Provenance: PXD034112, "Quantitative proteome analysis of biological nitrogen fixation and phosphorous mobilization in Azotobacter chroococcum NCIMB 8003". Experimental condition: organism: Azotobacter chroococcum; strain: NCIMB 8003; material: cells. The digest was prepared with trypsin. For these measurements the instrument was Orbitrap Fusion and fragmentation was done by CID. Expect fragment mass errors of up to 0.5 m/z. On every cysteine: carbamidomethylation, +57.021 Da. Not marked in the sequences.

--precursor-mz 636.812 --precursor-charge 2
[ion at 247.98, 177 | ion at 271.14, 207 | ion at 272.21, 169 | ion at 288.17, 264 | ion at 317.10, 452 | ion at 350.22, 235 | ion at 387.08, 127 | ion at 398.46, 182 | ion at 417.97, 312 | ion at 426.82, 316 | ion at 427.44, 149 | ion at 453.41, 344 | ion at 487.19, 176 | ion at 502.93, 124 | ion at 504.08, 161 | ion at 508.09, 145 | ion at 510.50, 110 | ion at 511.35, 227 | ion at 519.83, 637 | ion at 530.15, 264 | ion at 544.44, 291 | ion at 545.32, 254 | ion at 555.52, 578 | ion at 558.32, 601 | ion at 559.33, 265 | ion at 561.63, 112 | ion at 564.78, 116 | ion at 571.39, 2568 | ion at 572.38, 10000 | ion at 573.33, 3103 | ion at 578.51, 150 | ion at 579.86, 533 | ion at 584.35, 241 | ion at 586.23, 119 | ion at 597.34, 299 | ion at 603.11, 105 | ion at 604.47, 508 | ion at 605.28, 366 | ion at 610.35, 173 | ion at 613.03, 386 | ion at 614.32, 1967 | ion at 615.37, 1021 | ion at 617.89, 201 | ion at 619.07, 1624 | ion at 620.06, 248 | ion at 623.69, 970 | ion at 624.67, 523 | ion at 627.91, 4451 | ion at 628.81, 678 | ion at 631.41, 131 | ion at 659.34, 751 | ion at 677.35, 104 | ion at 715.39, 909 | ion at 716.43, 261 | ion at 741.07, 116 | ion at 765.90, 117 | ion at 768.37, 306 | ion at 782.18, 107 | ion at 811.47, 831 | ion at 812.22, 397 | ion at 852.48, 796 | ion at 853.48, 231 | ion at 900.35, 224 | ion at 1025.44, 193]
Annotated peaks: 317.10 -> y3 +AAR | 614.32 -> y6 +PAE | 715.39 -> y7 +T | 852.48 -> y8 +H | 426.82 -> y8++ | 519.83 -> y10++ +DA | 350.22 -> b3 +YAD | 558.32 -> b5 +AH | 659.34 -> b6 +T | 597.34 -> y6-NH3 | 627.91 -> precursor-H2O++ | 559.33 -> b5 13C | 615.37 -> y6 13C | 716.43 -> y7 13C | 853.48 -> y8 13C
Top candidate: YADAHTPAEAAR, probability 99%
Mods: none; Theoretical neutral mass: 1271.5895 Da